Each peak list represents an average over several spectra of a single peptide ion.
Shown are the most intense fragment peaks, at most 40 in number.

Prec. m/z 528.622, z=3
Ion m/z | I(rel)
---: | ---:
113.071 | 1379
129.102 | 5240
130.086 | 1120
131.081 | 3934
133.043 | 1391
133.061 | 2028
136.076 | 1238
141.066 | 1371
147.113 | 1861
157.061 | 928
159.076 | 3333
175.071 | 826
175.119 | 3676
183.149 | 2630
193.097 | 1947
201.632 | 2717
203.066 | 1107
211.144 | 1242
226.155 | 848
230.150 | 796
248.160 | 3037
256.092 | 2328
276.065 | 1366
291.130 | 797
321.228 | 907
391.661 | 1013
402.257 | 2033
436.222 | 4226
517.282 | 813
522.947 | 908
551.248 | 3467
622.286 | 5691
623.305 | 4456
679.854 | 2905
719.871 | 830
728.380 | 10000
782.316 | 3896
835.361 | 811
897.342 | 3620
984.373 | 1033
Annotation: 175.119 y(1)+, 201.632 y(3)++, 226.155 b(2)+, 321.228 b(3)-H2O+, 402.257 y(3)+, 517.282 y(4)+, 522.947 precursor-NH3+++, 623.305 y(10)++, 679.854 y(11)++, 719.871 y(12)-NH3++, 728.380 y(12)++
Likeliest peptide: KPLTQEQLEDARR (99%)
Theoretical neutral mass: 1582.8427 Da | Residues whose order the peaks leave open: T4-E9, A11-R12

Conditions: Species: Escherichia coli. These are HCD spectra.